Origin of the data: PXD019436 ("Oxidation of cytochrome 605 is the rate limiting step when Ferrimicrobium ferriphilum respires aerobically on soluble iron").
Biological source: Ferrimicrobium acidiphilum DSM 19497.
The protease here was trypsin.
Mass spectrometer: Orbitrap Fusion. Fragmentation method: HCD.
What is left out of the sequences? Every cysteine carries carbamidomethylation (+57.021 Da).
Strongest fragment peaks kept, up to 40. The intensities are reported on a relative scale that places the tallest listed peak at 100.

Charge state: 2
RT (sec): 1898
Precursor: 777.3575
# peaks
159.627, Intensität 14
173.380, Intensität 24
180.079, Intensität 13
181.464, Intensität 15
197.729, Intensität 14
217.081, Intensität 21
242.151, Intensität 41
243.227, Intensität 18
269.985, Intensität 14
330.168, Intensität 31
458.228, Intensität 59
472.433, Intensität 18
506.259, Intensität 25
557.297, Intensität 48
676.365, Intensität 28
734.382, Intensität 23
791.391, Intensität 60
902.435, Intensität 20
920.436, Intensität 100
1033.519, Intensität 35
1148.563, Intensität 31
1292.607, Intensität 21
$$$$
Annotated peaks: y8 = 920.436, y7 = 791.391, y9 = 1033.519, int(VET) = 330.168, y6 = 676.365, y4 = 506.259
Peptide: FDGSNLEDAVETTR, highly likely
Elemental formula: C64H100N18O27
Explained intensity: 42%
Protein match: phospholipase D (cls, A0A0D8FXW0)
Taxon: Ferrimicrobium acidiphilum
Specificity: one end was not made by the enzyme